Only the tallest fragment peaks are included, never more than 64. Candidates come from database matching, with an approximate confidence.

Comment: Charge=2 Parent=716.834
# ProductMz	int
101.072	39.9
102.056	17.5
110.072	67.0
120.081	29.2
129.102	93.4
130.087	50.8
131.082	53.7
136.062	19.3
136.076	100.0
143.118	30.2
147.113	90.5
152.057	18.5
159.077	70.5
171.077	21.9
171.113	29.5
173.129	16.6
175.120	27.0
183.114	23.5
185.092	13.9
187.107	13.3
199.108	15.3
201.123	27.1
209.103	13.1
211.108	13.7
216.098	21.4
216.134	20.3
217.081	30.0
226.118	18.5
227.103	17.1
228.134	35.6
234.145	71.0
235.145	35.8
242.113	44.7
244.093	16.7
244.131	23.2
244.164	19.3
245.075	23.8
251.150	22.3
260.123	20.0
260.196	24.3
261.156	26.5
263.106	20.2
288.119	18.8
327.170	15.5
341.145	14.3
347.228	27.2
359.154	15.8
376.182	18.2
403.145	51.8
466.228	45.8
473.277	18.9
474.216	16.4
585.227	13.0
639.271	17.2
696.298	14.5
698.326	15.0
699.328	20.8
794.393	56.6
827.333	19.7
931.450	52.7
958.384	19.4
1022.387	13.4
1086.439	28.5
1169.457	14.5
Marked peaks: 147.11 = y1 +K | 234.15 = y2 +S | 347.23 = y3 +L | 794.39 = y7 | 931.45 = y8 +H | 466.23 = y8^2 | 159.08 = b2 +SA | 288.12 = b3 +E | 403.15 = b4 +D | 639.27 = b6 +VH | 696.30 = b7 +G | 827.33 = b8 +M | 958.38 = b9 +M | 1086.44 = b10 +Q | 129.10 = y1-H2O | 130.09 = y1-NH3 | 216.13 = y2-H2O | 131.08 = a2 | 260.12 = a3 | 173.13 = int LS-CO | 183.11 = int LS-H2O | 201.12 = int LS | 217.08 = int ED-CO | 245.08 = int ED | 101.07 = imm. Q | 102.06 = imm. E | 110.07 = imm. H
Possible identities:
1. SAEDVHGMMQLSK (0.99)
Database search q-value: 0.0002; Source protein: Eukaryotic translation initiation factor 3 subunit A (egl-45, P34339); Protein positions: 257-269; Observed mass: 1431.653 Da; Order not shown by the fragments: S1-A2

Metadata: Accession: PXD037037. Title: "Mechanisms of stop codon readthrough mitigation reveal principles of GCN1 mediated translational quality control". Species listed for the study: Caenorhabditis elegans and Homo sapiens. Proteolysis: trypsin. The instrument was Q Exactive HF, and the fragmentation method was HCD.